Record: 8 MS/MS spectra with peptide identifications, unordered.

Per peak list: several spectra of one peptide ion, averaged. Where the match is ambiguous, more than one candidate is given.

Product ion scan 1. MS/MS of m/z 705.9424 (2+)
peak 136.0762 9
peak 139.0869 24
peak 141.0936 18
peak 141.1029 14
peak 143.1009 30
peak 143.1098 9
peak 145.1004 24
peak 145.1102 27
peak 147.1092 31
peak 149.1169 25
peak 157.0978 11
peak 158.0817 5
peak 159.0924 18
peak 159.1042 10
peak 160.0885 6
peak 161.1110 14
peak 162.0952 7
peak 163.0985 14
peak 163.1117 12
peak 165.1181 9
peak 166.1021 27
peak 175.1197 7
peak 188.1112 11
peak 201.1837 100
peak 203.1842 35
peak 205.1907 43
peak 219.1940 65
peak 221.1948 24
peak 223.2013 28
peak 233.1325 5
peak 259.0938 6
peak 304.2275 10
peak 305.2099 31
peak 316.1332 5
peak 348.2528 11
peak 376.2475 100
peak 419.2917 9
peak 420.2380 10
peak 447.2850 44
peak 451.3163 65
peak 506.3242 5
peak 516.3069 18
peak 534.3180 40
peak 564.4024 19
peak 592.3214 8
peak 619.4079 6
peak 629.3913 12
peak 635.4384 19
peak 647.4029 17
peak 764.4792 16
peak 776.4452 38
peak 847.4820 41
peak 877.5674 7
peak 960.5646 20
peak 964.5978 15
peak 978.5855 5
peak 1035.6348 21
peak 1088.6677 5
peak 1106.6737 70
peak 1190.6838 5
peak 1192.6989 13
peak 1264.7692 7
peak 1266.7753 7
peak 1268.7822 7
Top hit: [+304.2054]-AASIEALK[+304.2054]
Est. probability: 0.99
Runners-up: none in contention
Modified residues: an iTRAQ 8-plex tag on the N-terminus and an iTRAQ 8-plex tag on K8
Formula: C49[13C]14H111N15[15N]2O18
Monoisotopic mass: 1409.8703 Da
Share of listed intensity explained: 40%
Cleavages seen: 7 of 7
Species: Escherichia coli
Stretches of unproven order: none
Peaks accounted for: tag ion = 305.21, a1 = 348.25, b1 = 376.25, a2 = 419.29, b2 = 447.29, y1 = 451.32, a3 = 506.32, b3-H2O = 516.31, b3 = 534.32, y2 = 564.40, a4 = 619.41, b4-H2O = 629.39, y3 = 635.44, b4 = 647.40, y4 = 764.48, b5 = 776.45, b6 = 847.48, y5 = 877.57, b7 = 960.56, y6 = 964.60, y7 = 1035.63

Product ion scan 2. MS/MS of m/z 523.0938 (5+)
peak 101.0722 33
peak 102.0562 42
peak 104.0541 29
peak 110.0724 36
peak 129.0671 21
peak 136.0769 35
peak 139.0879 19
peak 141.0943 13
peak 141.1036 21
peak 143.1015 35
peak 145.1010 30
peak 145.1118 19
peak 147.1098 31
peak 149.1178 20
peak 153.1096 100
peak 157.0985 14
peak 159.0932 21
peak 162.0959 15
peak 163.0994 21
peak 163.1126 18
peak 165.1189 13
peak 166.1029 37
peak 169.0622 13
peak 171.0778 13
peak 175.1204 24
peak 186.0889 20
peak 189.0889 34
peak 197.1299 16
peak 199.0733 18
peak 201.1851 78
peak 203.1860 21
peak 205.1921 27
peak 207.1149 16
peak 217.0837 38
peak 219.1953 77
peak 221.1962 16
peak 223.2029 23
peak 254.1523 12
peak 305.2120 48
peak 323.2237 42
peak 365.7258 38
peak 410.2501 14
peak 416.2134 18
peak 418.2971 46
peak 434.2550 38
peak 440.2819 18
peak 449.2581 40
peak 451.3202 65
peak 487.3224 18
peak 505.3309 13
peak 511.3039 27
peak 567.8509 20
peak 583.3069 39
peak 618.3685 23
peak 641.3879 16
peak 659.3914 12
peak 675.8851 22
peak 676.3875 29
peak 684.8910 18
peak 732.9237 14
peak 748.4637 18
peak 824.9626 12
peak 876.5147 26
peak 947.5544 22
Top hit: [+304.2054]-ISELSEGQIDTLRDEVAK[+304.2054]
Est. probability: 0.90
Runners-up: none in contention
Modified residues: an iTRAQ 8-plex tag on the N-terminus and an iTRAQ 8-plex tag on K18
Formula: C98[13C]14H191N29[15N]2O39
Monoisotopic mass: 2610.4326 Da
Share of listed intensity explained: 23%
Cleavages seen: 8 of 17
Species: Escherichia coli
Stretches of unproven order: E3-E6, G7-I9, R13-A17
Peaks accounted for: imm(Q) = 101.07, imm(E) = 102.06, tag ion = 305.21, b1 = 418.30, y1 = 451.32, b2-H2O = 487.32, b2 = 505.33, y6++ = 511.30, y7++ = 567.85, y8++ = 618.37, y9++ = 675.89, y9++ iso1 = 676.39, y12++ = 824.96

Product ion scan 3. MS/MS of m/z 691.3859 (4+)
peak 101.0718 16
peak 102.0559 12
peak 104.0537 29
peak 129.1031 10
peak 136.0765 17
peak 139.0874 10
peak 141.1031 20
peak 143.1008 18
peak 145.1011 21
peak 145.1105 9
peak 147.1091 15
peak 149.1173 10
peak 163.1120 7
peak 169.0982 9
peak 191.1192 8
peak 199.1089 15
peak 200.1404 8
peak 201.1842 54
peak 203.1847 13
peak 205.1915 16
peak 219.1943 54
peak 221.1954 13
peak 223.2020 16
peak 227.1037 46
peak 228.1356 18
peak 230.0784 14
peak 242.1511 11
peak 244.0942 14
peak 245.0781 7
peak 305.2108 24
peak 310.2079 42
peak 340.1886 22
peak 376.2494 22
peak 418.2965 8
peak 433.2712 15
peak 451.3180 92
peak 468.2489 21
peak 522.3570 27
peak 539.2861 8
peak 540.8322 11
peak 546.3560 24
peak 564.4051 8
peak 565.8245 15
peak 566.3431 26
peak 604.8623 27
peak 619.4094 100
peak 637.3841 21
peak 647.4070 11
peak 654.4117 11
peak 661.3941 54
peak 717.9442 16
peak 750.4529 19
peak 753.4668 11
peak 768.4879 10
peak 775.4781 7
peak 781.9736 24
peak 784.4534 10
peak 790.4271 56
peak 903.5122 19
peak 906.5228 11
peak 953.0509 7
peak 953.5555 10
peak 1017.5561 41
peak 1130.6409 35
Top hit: [+304.2054]-AGLN[+0.9840]EINLPELQAGSSIMPAK[+304.2054]
Est. probability: 0.99
Runners-up: none in contention
Modified residues: an iTRAQ 8-plex tag on the N-terminus, deamidation on N4 and an iTRAQ 8-plex tag on K21
Formula: C107[13C]14H204N30[15N]2O38S
Monoisotopic mass: 2761.5145 Da
Share of listed intensity explained: 55%
Cleavages seen: 11 of 20
Species: Escherichia coli
Stretches of unproven order: N4-E5, P9-I17
Peaks accounted for: imm(Q) = 101.07, imm(E) = 102.06, imm(M) = 104.05, int. PA-CO = 141.10, int. PA = 169.10, int. PE-CO = 199.11, int. IN-CO = 200.14, int. PE = 227.10, int. IN = 228.14, int. LQ = 242.15, int. N[+0.9840]E = 245.08, tag ion = 305.21, y3++ = 310.21, int. LPE = 340.19, b1 = 376.25, b2 = 433.27, y1 = 451.32, int. PELQ = 468.25, y2 = 522.36, int. PELQA = 539.29, b3 = 546.36, y3 = 619.41, y4 = 750.45, b5 = 790.43, b6 = 903.51, b7 = 1017.56, b8 = 1130.64

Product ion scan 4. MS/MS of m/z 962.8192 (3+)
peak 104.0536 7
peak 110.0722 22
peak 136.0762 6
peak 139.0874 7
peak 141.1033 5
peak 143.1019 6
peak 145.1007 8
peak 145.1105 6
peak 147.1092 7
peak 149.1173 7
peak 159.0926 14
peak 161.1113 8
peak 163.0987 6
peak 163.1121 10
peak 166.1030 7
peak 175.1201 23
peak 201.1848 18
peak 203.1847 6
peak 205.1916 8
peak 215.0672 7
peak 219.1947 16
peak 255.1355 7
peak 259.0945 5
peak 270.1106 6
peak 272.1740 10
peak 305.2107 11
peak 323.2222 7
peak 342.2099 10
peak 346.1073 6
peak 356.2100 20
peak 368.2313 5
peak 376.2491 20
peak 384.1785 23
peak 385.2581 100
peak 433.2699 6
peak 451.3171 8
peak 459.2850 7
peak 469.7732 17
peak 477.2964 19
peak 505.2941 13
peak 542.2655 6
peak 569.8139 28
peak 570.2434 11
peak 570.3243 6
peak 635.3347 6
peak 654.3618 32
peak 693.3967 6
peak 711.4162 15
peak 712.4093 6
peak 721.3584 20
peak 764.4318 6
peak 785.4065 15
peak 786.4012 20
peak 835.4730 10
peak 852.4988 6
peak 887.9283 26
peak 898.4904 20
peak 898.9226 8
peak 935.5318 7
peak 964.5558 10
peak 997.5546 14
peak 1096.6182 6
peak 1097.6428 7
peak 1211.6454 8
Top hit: [+304.2054]-ATPHINAEM[+15.9949]GDFADVVLMPGDPLR
Est. probability: 0.99
Runners-up: none in contention
Modified residues: an iTRAQ 8-plex tag on the N-terminus and oxidation on M9
Formula: C119[13C]7H200N33[15N]O39S2
Monoisotopic mass: 2885.4359 Da
Share of listed intensity explained: 53%
Cleavages seen: 14 of 23
Species: Escherichia coli
Stretches of unproven order: P3-H4, I5-N6, M9-A13, P19-D21, P22-L23
Peaks accounted for: imm(M) = 104.05, imm(H) = 110.07, y1 = 175.12, int. PGD = 270.11, tag ion = 305.21, b4++ = 356.21, y3-NH3 = 368.23, b1 = 376.25, y3 = 385.26, b2-H2O = 459.29, b6++ = 469.77, b2 = 477.30, b7++ = 505.29, b8++ = 569.81, b8++ iso1 = 570.32, y6 = 654.36, b4-H2O = 693.40, b4 = 711.42, b4 iso1 = 712.41, y7 = 785.41, y8 = 898.49, y9 = 997.55, y10 = 1096.62, y11 = 1211.65

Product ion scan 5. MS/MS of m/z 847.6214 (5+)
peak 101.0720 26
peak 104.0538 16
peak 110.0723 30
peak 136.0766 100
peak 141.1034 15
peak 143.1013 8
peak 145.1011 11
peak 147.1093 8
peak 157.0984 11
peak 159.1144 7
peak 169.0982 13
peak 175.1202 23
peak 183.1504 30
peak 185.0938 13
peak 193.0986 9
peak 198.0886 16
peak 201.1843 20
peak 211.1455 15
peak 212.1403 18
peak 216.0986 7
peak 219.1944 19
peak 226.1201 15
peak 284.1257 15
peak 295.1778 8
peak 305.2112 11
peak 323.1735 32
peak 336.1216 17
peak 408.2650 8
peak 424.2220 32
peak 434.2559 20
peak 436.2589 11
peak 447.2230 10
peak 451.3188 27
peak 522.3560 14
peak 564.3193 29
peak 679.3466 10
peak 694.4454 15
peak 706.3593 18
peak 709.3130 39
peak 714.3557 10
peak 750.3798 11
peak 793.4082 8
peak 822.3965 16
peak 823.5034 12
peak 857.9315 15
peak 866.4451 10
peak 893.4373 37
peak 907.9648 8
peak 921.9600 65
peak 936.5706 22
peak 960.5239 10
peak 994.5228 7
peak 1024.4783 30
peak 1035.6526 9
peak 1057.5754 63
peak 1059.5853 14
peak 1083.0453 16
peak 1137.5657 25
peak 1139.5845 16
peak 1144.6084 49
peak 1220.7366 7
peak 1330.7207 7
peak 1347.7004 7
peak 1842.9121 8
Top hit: [+304.2054]-EC[+57.0215]DLAMLPLHTEQPPQIYDGYQSVSPLPADFLER
Est. probability: 0.99
Runners-up: none in contention
Modified residues: an iTRAQ 8-plex tag on the N-terminus and carbamidomethylation on C2
Formula: C182[13C]7H289N46[15N]O59S2
Monoisotopic mass: 4233.0705 Da
Share of listed intensity explained: 79%
Cleavages seen: 21 of 33
Species: Escherichia coli
Stretches of unproven order: C2-D3, P8-L9, H10-T11, P14-Q16, Y18-Q22, S23-V24, F31-E33
Peaks accounted for: imm(Q) = 101.07, imm(M) = 104.05, imm(H) = 110.07, imm(Y) = 136.08, int. PA-CO = 141.10, int. SP-CO = 157.10, int. PA = 169.10, y1 = 175.12, int. LP-CO = 183.15, int. SP = 185.09, int. QS-H2O = 198.09, int. LP = 211.15, int. QS = 216.10, int. QP = 226.12, int. PAD = 284.13, tag ion = 305.21, int. QPP = 323.17, int. YDG = 336.12, y7++ = 424.22, b1 = 434.26, int. PPQI = 436.26, int. ADFL = 447.22, y4 = 564.32, y5 = 679.35, int. PLHTEQ = 706.36, b3 = 709.31, int. PPQIYD = 714.36, y6 = 750.38, b11++ = 793.41, b4 = 822.40, b12++ = 857.93, b5 = 893.44, b13++ = 921.96, y8 = 960.52, b6 = 1024.48, y9 = 1057.58, b16++ = 1083.05, b7 = 1137.57, b17++ = 1139.58, y10 = 1144.61, y12 = 1330.72, b9 = 1347.70, b13 = 1842.91

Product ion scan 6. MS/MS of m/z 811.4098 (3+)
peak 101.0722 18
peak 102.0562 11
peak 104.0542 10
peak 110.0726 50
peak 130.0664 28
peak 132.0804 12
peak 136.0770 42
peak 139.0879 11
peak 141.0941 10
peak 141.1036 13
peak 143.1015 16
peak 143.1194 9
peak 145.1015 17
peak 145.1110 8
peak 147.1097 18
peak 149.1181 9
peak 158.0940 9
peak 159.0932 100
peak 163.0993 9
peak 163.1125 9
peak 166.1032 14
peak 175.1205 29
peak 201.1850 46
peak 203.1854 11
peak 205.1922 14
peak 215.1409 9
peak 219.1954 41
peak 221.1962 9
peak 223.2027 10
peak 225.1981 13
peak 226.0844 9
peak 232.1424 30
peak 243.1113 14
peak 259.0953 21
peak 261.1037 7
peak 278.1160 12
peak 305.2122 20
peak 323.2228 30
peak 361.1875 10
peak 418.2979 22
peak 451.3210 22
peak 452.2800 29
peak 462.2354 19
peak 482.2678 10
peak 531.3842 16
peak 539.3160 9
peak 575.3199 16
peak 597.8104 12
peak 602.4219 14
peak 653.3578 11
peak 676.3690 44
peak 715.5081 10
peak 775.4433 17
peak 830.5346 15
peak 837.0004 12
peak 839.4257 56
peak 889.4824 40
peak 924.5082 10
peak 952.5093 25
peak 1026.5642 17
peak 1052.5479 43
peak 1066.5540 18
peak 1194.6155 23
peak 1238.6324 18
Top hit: [+304.2054]-FSGGEGINQWYNVTLTEGR
Est. probability: 0.99
Runners-up: none in contention
Modified residues: an iTRAQ 8-plex tag on the N-terminus
Formula: C101[13C]7H162N29[15N]O34
Monoisotopic mass: 2431.2075 Da
Share of listed intensity explained: 53%
Cleavages seen: 16 of 18
Species: Escherichia coli
Stretches of unproven order: E5-G6
Peaks accounted for: imm(Q) = 101.07, imm(E) = 102.06, imm(Y) = 136.08, y1-NH3 = 158.09, imm(W) = 159.09, y1 = 175.12, int. TL = 215.14, y2 = 232.14, int. NQ = 243.11, int. YN = 278.12, tag ion = 305.21, y3 = 361.19, b1 = 452.28, y4 = 462.24, b2 = 539.32, y5 = 575.32, b4 = 653.36, y6 = 676.37, y7 = 775.44, b6 = 839.43, y8 = 889.48, a7 = 924.51, b7 = 952.51, y9 = 1052.55, b8 = 1066.55, b9 = 1194.62, y10 = 1238.63

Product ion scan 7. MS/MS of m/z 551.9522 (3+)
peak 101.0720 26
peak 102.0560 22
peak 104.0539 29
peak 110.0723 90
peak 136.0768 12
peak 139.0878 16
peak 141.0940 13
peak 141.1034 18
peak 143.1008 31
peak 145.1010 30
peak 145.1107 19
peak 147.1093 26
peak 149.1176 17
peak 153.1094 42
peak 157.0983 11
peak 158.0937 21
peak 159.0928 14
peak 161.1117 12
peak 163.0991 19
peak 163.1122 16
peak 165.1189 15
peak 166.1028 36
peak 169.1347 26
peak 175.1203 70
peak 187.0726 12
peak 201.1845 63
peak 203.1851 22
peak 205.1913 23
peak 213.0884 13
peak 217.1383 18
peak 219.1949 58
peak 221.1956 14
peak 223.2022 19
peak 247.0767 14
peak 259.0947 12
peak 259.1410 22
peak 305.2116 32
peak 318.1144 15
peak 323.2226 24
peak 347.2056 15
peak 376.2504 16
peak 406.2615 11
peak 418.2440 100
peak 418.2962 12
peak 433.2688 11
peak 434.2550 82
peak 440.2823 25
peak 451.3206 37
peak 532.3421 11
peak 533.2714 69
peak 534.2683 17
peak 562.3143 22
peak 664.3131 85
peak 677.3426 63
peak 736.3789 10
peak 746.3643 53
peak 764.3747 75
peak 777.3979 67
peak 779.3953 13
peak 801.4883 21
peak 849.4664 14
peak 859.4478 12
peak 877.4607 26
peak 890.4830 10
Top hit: [+304.2054]-EQDSIIMDAATR
Est. probability: 0.99
Runners-up: none in contention
Modified residues: an iTRAQ 8-plex tag on the N-terminus
Formula: C61[13C]7H116N19[15N]O25S
Monoisotopic mass: 1652.8346 Da
Share of listed intensity explained: 53%
Cleavages seen: 10 of 11
Species: Escherichia coli
Stretches of unproven order: A10-T11
Peaks accounted for: imm(Q) = 101.07, imm(E) = 102.06, imm(M) = 104.05, y1-NH3 = 158.09, y1 = 175.12, int. DA = 187.07, int. MD = 247.08, y2-NH3 = 259.14, tag ion = 305.21, int. MDA = 318.11, y3 = 347.21, a1 = 406.26, y4 = 418.24, b1 = 434.26, y5 = 533.27, y5 iso1 = 534.27, b2 = 562.31, y6 = 664.31, b3 = 677.34, a4 = 736.38, b4-H2O = 746.36, b4 = 764.37, y7 = 777.40, a5 = 849.47, b5-H2O = 859.45, b5 = 877.46, y8 = 890.48

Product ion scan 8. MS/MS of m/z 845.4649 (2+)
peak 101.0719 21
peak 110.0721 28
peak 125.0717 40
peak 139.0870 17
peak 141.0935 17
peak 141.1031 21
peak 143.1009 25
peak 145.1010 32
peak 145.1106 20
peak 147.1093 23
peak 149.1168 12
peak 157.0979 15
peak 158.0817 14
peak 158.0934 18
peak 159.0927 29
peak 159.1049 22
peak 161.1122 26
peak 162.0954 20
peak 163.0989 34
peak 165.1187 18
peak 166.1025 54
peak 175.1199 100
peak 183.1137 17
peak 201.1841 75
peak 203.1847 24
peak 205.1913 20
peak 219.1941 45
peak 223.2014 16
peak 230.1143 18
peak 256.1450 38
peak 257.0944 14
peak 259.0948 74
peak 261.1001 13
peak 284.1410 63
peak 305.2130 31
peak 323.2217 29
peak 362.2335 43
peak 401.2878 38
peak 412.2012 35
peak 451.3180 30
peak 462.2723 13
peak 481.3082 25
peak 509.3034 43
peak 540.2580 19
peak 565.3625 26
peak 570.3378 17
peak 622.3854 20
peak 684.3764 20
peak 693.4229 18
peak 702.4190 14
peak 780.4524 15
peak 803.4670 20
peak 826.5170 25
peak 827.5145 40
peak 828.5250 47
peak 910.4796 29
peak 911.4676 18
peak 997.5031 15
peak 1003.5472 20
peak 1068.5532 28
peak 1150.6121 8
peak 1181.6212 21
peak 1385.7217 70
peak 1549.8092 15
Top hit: [+304.2054]-GFLASPENPQGIR
Est. probability: 0.99
Runners-up: none in contention
Modified residues: an iTRAQ 8-plex tag on the N-terminus
Formula: C68[13C]7H120N21[15N]O22
Monoisotopic mass: 1688.9153 Da
Share of listed intensity explained: 30%
Cleavages seen: 8 of 12
Species: Escherichia coli
Stretches of unproven order: P6-E7, P9-I12
Peaks accounted for: imm(Q) = 101.07, y1-NH3 = 158.09, y1 = 175.12, tag ion = 305.21, b1 = 362.23, a2 = 481.31, b2 = 509.30, y5 = 570.34, b3 = 622.39, y6 = 684.38, b4 = 693.42, b5 = 780.45, y8 = 910.48, y8 iso1 = 911.47, y9 = 997.50, y10 = 1068.55, y11 = 1181.62, b11-NH3 = 1385.72

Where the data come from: The biological source of the sample is Escherichia coli. Method used for fragmentation: HCD.